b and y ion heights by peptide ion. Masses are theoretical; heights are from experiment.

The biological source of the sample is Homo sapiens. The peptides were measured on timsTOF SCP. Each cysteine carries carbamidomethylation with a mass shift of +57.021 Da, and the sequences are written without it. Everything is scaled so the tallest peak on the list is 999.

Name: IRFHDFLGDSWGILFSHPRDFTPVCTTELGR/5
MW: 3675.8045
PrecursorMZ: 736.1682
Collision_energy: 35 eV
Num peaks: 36
270.192 204 b2
288.161 300 y5++
335.177 807 b5++
345.224 782 y3
408.711 429 b6++
418.700 258 y7++
465.253 316 b7++
468.234 154 y8++
474.267 366 y4
493.764 133 b8++
516.761 608 y9++
551.277 408 b9++
554.320 437 b4
567.285 250 y10++
575.315 316 y5
594.793 358 b10++
669.347 445 b5
676.362 999 y6
687.833 191 b11++
716.344 495 b12++
772.886 204 b13++
816.415 258 b6
824.909 216 y14++
829.428 171 b14++
836.393 341 y7
893.439 241 y15++
929.499 208 b7
935.461 175 y8
936.955 408 y16++
946.478 379 b16++
1032.514 137 y9
1063.534 204 b18++
1101.548 142 b9
1141.584 250 b19++
1152.084 191 y20++
1323.156 216 b22++

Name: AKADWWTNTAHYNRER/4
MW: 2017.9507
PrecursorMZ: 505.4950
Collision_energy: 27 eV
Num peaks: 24
271.176 264 b3
304.162 398 y2
369.188 296 y5++
379.685 666 b6++
386.203 88 b4
430.208 786 b7++
437.718 426 y6++
460.263 236 y3
473.236 999 y7++
523.760 587 y8++
572.283 486 b5
573.272 338 b10++
574.306 92 y4
580.781 819 y9++
631.305 546 y10++
724.345 375 y11++
737.369 273 y5
758.362 254 b6
780.355 185 b13++
817.385 102 y12++
858.406 273 b14++
859.410 42 b7
874.898 393 y13++
973.453 310 b8

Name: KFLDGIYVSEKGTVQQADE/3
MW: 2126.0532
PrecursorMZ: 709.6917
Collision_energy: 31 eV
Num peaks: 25
263.087 659 y2
276.171 363 b2
334.124 522 y3
337.697 802 b6++
389.255 371 b3
462.183 462 y4
468.763 409 b8++
504.282 409 b4
561.303 560 b5
576.800 454 b10++
590.242 318 y5
640.848 538 b11++
645.812 265 y12++
669.359 477 b12++
674.387 363 b6
689.310 174 y6
719.882 507 b13++
769.417 999 b14++
833.446 620 b15++
837.451 568 b7
897.475 840 b16++
936.519 522 b8
975.474 76 y9
990.507 605 b18++
1191.549 166 y11

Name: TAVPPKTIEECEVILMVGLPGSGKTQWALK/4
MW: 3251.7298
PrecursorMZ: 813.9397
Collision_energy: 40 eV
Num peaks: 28
259.160 278 y4++
260.197 525 y2
272.160 608 b3
331.234 536 y3
369.213 185 b4
517.313 247 y4
533.793 999 b10++
586.825 814 y11++
613.808 536 b11++
643.367 721 y12++
645.372 587 y5
671.878 844 y13++
678.329 834 b12++
721.412 278 y14++
727.863 546 b13++
746.420 484 y6
784.405 741 b14++
786.932 865 y15++
808.493 783 b8
843.474 515 y16++
874.515 649 y7
931.536 463 y8
937.535 268 b9
949.550 330 y18++
1018.568 237 y9
1066.578 227 b10
1158.608 360 y21++
1172.642 505 y11

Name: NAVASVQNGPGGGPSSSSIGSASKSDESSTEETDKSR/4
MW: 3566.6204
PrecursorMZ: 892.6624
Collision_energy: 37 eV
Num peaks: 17
285.156 674 b3
303.664 883 y5++
356.193 290 b4
390.246 418 y3
443.225 593 b5
542.293 999 b6
606.321 546 y5
634.784 337 y11++
670.352 999 b7
735.363 395 y6
784.395 430 b8
841.416 488 b9
950.922 488 y18++
995.490 441 b11
1050.980 627 y20++
1052.485 267 y9
1109.533 558 b13

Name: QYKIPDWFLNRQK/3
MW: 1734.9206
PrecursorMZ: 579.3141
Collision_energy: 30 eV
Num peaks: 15
292.129 999 b2
431.272 683 y3
466.237 694 b7++
496.277 936 y7++
533.308 736 b4
545.315 515 y4
602.317 620 y9++
630.361 95 b5
658.399 915 y5
658.859 841 y10++
722.907 778 y11++
745.388 620 b6
805.468 652 y6
991.547 558 y7
1106.574 294 y8

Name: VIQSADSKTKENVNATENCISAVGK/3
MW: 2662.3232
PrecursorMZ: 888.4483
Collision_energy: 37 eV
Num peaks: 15
341.218 543 b3
374.240 911 y4
428.250 867 b4
461.272 823 y5
574.356 984 y6
614.314 309 b6
700.873 999 b13++
734.387 779 y7
793.413 367 b15++
803.380 779 y15++
829.441 367 b8
848.429 602 y8
965.479 925 b18++
977.472 294 y9
1149.557 426 y11

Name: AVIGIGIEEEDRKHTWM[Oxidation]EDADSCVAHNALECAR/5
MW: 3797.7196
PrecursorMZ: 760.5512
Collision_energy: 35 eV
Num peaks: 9
284.197 537 b3
341.218 999 b4
406.187 215 y3
485.730 913 y8++
511.324 430 b6
719.350 902 y6
787.346 763 y14++
833.393 892 y7
1011.536 784 b10

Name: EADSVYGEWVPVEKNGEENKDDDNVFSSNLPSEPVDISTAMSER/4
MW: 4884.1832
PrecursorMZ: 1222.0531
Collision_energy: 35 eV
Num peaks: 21
304.162 988 y2
391.194 652 y3
403.146 576 b4
502.214 413 b5
522.234 923 y4
593.271 630 y5
603.295 815 y11++
665.278 999 b6
667.816 912 y12++
694.319 445 y6
759.859 923 y14++
781.351 109 y7
816.401 532 y15++
851.342 358 b8
894.435 445 y8
1009.462 228 y9
1037.421 304 b9
1108.530 489 y10
1136.490 315 b10
1205.583 521 y11
1518.710 369 y14

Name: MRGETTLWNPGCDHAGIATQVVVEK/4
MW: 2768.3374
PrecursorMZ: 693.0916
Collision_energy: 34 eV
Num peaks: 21
276.155 250 y2
375.224 697 y3
437.256 458 y8++
474.213 999 b4
474.292 239 y4
488.239 593 b8++
557.827 697 y11++
573.361 500 y5
575.261 343 b5
593.787 281 b10++
626.356 250 y12++
676.308 697 b6
789.392 780 b7
792.396 947 y15++
802.467 541 y7
840.922 926 y16++
873.504 250 y8
897.944 489 y17++
975.472 219 b8
1043.609 697 y10
1089.515 500 b9

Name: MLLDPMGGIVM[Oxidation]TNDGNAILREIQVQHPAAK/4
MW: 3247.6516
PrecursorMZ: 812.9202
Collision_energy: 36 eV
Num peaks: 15
245.132 717 b2
358.216 563 b3
386.240 384 y4
473.243 269 b4
570.296 973 b5
638.860 307 y11++
651.357 461 y6
750.426 487 y7
815.379 128 b8
872.995 666 y16++
878.484 999 y8
928.463 461 b9
1027.531 538 b10
1111.571 282 y20++
1161.105 730 y21++